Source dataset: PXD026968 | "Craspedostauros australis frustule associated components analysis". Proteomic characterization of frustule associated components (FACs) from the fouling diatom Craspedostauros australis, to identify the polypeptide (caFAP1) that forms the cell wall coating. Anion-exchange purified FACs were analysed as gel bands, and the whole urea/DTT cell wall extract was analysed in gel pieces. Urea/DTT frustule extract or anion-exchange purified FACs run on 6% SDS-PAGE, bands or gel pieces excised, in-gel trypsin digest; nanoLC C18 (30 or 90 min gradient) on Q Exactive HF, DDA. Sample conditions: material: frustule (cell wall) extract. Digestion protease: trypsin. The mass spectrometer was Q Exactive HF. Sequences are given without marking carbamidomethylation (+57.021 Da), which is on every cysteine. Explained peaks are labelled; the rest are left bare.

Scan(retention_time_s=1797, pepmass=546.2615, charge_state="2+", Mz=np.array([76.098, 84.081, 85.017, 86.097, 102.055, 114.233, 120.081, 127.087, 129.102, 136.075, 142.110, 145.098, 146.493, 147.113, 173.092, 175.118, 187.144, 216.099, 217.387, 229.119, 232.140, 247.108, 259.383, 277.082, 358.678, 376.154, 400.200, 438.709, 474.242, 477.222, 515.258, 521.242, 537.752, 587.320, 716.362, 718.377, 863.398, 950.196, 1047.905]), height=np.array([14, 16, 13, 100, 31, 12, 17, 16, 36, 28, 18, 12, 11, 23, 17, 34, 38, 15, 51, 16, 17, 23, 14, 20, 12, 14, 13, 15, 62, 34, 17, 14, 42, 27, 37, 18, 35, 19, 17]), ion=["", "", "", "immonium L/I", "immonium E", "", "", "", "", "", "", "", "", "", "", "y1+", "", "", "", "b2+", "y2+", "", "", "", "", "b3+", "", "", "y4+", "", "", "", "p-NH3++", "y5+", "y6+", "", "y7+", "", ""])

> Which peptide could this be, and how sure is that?
LDM(+15.99)EINQGR
Reliability: near certain, 99%
Close rivals: none found

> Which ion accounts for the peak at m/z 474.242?
m/z 474.242 is due to y4+, that is, the last 4 residues (NQGR), charge 1+.

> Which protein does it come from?
Chlorophyll a-b binding protein, chloroplastic (CAUS1442_LOCUS7939, A0A7R9WW93), residues 102 to 110.